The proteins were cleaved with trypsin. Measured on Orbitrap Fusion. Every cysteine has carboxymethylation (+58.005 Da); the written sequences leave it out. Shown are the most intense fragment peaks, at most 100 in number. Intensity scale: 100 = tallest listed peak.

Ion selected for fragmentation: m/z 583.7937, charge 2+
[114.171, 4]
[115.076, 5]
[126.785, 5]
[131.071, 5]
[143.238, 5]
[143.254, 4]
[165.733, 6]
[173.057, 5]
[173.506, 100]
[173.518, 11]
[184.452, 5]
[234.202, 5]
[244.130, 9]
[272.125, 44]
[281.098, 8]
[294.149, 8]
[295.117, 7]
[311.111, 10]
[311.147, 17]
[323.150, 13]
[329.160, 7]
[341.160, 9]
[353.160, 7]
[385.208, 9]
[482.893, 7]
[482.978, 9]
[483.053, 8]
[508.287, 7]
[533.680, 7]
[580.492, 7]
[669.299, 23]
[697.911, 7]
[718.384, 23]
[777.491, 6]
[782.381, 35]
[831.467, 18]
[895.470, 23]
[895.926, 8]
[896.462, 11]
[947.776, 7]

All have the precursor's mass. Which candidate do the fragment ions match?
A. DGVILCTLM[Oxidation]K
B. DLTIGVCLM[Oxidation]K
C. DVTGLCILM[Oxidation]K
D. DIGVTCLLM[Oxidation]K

A; DGVILCTLM[Oxidation]K. Matched b and y ions per candidate: 8 for A, 1 for B, 1 for C and 3 for D.

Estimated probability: 99%
Peaks accounted for: y(2) at 294.149 | y(4) at 508.287 | y(5) at 669.299 | y(6) at 782.381 | y(7) at 895.470 | b(2) at 173.057 | b(3) at 272.125 | b(4) at 385.208 | y(6)-CH4SO at 718.384 | y(7)-CH4SO at 831.467 | a(3) at 244.130